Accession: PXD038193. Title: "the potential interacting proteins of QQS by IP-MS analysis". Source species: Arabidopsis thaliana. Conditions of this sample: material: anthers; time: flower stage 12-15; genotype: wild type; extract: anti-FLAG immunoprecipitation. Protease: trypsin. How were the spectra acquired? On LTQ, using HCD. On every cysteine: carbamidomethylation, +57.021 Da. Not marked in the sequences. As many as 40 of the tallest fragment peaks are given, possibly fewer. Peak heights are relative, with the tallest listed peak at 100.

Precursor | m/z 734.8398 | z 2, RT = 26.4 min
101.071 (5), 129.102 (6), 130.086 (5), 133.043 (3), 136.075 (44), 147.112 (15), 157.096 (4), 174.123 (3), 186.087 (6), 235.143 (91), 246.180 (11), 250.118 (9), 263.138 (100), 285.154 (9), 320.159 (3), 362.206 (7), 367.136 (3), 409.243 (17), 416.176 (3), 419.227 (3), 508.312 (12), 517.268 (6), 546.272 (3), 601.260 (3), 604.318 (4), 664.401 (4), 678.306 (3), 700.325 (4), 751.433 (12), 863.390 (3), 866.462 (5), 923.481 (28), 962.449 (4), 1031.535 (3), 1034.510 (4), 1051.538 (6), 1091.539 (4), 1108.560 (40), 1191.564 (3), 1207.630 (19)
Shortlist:
* NYCGNELSDGLVK	0.90
Mods: only the fixed ones
Intensity explained: 19%
Bonds covered: 4 of 12
Neutral mass: 1467.665 Da
Order not fixed by the main ion series: N1-Y2, G4-L11
Identified fragments:
101.071 5 ?
129.102 6 y1-H2O
130.086 5 y1-NH3
133.043 3 immonium C(cam)
136.075 44 immonium Y
147.112 15 y1
157.096 4 ?
174.123 3 ?
186.087 6 ?
235.143 91 ?
246.180 11 y2
250.118 9 a2
263.138 100 ?
285.154 9 ?
320.159 3 ?
362.206 7 ?
367.136 3 ?
409.243 17 ?
416.176 3 ?
419.227 3 ?
508.312 12 ?
517.268 6 ?
546.272 3 ?
601.260 3 ?
604.318 4 ?
664.401 4 ?
678.306 3 ?
700.325 4 ?
751.433 12 ?
863.390 3 ?
866.462 5 ?
923.481 28 ?
962.449 4 ?
1031.535 3 y10
1034.510 4 ?
1051.538 6 ?
1091.539 4 ?
1108.560 40 ?
1191.564 3 y11
1207.630 19 ?
Likely also present: VYVGQGDSGVVYVK/2 at m/z 735.39, with b2 (263.138); b3 (362.206); y3 (409.243); b4 (419.227); y4 (508.312); y6 (664.401); y7 (751.433); b9 (863.390); y8 (866.462); y9 (923.481); y10 (1051.538); y11 (1108.560); y12 (1207.630)